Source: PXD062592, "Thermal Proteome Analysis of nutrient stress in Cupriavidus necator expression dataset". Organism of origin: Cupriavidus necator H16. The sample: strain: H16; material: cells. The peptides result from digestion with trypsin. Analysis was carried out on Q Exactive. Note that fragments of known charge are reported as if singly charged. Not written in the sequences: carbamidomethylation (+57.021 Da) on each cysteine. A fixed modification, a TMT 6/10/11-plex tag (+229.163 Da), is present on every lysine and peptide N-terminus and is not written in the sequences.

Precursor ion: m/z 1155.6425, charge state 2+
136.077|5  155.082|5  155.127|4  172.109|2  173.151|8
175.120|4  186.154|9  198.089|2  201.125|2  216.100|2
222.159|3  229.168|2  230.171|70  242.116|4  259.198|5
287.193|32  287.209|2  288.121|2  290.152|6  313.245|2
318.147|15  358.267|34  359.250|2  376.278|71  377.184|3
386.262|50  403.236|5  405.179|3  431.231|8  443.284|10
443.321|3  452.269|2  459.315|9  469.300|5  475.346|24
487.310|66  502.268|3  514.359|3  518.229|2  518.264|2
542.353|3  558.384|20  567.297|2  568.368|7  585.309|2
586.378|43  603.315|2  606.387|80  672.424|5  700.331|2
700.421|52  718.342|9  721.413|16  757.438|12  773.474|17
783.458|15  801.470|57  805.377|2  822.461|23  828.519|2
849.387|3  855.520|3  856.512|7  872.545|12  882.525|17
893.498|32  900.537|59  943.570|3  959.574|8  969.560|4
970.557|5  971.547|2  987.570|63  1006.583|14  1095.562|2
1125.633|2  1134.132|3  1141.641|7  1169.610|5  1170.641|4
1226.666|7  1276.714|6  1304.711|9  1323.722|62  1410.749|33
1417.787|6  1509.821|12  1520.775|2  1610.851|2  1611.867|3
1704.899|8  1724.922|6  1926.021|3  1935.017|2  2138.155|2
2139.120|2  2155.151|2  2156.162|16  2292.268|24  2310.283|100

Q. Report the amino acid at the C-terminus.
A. K, lysine.

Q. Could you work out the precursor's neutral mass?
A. A neutral mass of 2309.270 Da follows from (m/z − 1.00728) × 2.

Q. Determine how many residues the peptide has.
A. 18 amino acid residues.

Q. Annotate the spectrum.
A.
376.278,y1
475.346,y2
606.387,y3
721.413,y4
822.461,y5
893.498,y6
1006.583,y7
1226.666,y9
1323.722,y10
1410.749,y11
1509.821,y12
1724.922,y14
287.193,b1
386.262,b2
487.310,b3
586.378,b4
700.421,b5
801.470,b6
900.537,b7
987.570,b8
1141.641,b10
1304.711,b11
1417.787,b12
1704.899,b15
1935.017,b17
359.250,y1-NH3
469.300,b3-H2O
568.368,b4-H2O
783.458,b6-H2O
882.525,b7-H2O
969.560,b8-H2O
259.198,a1
358.267,a2
459.315,a3
558.384,a4
672.424,a5
773.474,a6
872.545,a7
959.574,a8
1276.714,a11
2310.283,precursor
155.082,internal-PG
198.089,internal-NT-H2O
201.125,internal-VT
216.100,internal-NT
242.116,internal-SPG
288.121,internal-ATD
318.147,internal-PGY
405.179,internal-SPGY
431.231,internal-PGYI
502.268,internal-PGYIA
603.315,internal-PGYIAT
136.077,imm Y
230.171,whole tag

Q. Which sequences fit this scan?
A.
- GVTVNTVSPGYIATDMVK (confidence 99%)

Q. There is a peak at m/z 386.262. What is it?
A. At m/z 386.262: b2, corresponding to the first 2 residues (GV), charge 1+.